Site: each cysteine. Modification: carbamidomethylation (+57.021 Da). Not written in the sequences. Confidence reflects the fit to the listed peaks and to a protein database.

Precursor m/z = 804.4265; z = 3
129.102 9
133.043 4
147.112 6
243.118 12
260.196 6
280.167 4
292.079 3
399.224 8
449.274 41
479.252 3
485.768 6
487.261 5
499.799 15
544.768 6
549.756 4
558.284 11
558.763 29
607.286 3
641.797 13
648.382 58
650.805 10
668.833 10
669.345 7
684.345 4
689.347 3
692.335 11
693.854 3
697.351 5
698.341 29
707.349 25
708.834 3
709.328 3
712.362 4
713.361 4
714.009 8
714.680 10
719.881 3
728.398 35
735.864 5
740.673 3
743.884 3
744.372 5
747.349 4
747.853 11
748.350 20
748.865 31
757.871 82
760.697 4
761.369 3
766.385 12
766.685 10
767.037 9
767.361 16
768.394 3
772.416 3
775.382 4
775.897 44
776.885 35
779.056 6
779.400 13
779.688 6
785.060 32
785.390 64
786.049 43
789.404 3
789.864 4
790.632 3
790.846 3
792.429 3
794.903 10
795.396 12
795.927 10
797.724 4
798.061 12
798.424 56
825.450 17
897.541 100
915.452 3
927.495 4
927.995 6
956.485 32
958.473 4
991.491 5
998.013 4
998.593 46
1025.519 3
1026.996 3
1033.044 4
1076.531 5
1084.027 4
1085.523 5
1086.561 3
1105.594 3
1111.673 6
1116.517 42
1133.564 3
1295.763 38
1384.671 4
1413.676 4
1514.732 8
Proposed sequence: KLGGSDPGLMCPSLTPELQAVIK
Estimated probability: 99%
Mods: only the fixed ones
Formula: C105H179N27O33S2
Monoisotopic mass: 2410.2600 Da
Mass error: -1.0 ppm
Share of listed intensity explained: 59%
Precursor neutral mass: 2410.258 Da
Residues whose order the peaks leave open: K1-D6, P7-G8, P16-Q19
Fragment ions:
mz,ion
129.102,y1-H2O
133.043,imm C(cam)
147.112,y1
260.196,y2
292.079,int(MC)
399.224,int(PSLT)
449.274,y8++
499.799,y9++
549.756,b11-H2O++
558.284,b6
558.763,b11++
607.286,b12++
641.797,b13-H2O++
648.382,y12++
650.805,b13++
698.341,b14-H2O++
707.349,b14++
712.362,b8
719.881,y13-NH3++
728.398,y13++
748.865,b15-H2O++
757.871,b15++
798.424,precursor-H2O+++
825.450,b9
897.541,y8
927.495,y17++
927.995,y17++ isotope
956.485,b10
991.491,b19++
998.593,y9
1026.996,b20++
1076.531,b21++
1111.673,y10
1116.517,b11
1133.564,y22-NH3++
1295.763,y12
1413.676,b14
1514.732,b15

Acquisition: Conditions of this sample: run type: standard. Fragmented by HCD. Source: synthetic peptides.